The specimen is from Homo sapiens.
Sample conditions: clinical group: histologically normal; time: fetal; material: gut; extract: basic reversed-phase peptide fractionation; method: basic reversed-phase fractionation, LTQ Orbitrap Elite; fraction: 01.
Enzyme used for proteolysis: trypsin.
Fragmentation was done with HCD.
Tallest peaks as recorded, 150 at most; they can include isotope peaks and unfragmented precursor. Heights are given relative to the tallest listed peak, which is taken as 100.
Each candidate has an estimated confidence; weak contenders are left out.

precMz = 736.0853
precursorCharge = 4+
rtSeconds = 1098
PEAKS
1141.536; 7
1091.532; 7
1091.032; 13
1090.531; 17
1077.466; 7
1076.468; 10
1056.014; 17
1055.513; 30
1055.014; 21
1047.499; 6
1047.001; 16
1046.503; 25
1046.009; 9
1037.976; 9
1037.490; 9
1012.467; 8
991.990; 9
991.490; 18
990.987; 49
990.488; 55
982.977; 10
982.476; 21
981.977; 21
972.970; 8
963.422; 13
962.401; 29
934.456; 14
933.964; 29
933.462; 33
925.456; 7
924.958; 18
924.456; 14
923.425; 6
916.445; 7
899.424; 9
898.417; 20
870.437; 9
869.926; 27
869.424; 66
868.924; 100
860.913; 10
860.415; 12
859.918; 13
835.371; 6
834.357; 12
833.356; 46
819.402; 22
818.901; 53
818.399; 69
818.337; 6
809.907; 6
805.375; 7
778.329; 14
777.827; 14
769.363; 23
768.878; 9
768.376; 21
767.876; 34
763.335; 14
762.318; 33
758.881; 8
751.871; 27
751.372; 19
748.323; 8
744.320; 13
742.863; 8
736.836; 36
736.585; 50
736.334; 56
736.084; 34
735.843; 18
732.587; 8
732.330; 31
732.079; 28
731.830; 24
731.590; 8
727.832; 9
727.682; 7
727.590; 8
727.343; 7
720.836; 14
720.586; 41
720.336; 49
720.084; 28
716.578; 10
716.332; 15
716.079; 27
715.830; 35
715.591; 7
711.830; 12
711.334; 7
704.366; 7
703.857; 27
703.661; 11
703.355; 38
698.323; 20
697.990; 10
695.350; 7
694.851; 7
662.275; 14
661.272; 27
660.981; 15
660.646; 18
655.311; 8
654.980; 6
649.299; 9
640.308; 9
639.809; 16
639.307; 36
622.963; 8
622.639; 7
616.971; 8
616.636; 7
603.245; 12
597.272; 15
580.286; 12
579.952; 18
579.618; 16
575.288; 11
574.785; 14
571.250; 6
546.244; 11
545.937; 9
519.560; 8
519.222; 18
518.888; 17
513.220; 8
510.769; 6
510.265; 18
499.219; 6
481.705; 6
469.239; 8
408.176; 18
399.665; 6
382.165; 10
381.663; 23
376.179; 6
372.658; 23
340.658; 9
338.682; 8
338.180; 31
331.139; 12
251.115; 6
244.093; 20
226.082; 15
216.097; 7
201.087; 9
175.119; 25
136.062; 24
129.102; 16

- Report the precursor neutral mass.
  Neutral mass = 4 × (m/z − 1.00728) = 2940.312 Da.

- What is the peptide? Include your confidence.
  1) RM[+15.9949]QNDTAENETTEKEEKSESRQER (confidence 99%)

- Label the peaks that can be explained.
  175.119 y1 | 201.087 internal AE | 216.097 internal EN-CO | 226.082 internal EN-H2O | 244.093 internal EN | 331.139 b5²⁺ | 338.180 y5²⁺ | 338.682 y5²⁺ iso1 | 372.658 b6-H2O²⁺ | 381.663 b6²⁺ | 382.165 b6²⁺ iso1 | 408.176 b7-H2O²⁺ | 469.239 y11³⁺ | 481.705 b8²⁺ | 510.265 y8²⁺ | 510.769 y8²⁺ iso1 | 545.937 y13³⁺ | 546.244 b4 | 574.785 y9²⁺ | 575.288 y9²⁺ iso1 | 579.618 y14³⁺ | 579.952 y14³⁺ iso1 | 580.286 y14³⁺ iso2 | 597.272 b5-CH4SO | 603.245 b10²⁺ | 639.307 y10²⁺ | 639.809 y10²⁺ iso1 | 640.308 y10²⁺ iso2 | 660.646 y16³⁺ | 660.981 y16³⁺ iso1 | 661.272 b5 | 662.275 b5 iso1 | 698.323 b6-CH4SO | 703.355 y11²⁺ | 703.661 y17³⁺ | 703.857 y11²⁺ iso1 | 720.084 prec-CH4SO⁴⁺ | 720.336 prec-CH4SO⁴⁺ iso1 | 720.586 prec-CH4SO⁴⁺ iso2 | 720.836 prec-CH4SO⁴⁺ iso3 | 727.343 y18³⁺ | 727.682 y18³⁺ iso1 | 731.830 prec-NH3⁴⁺ | 732.079 prec-NH3⁴⁺ iso1 | 732.330 prec-NH3⁴⁺ iso2 | 732.587 prec-NH3⁴⁺ iso3 | 736.084 prec⁴⁺ | 736.334 prec⁴⁺ iso1 | 736.585 prec⁴⁺ iso2 | 736.836 prec⁴⁺ iso3 | 762.318 b6 | 767.876 y12²⁺ | 768.376 y12²⁺ iso1 | 768.878 y12²⁺ iso2 | 769.363 b7-CH4SO | 818.399 y13²⁺ | 818.901 y13²⁺ iso1 | 819.402 y13²⁺ iso2 | 833.356 b7 | 834.357 b7 iso1 | 859.918 y14-H2O²⁺ | 860.415 y14-H2O²⁺ iso1 | 860.913 y14-H2O²⁺ iso2 | 868.924 y14²⁺ | 869.424 y14²⁺ iso1 | 869.926 y14²⁺ iso2 | 962.401 b8

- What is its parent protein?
  Caldesmon (CALD1, Q05682), residues 136 to 159.

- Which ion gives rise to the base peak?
  The signal at m/z 868.924 is annotated y14²⁺: the last 14 residues (TTEKEEKSESRQER), charge 2+.

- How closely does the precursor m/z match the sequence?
  The error is +0.2 ppm relative to the theoretical m/z of 736.0852.

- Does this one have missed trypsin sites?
  4 (after R1, K14, K17 and R21).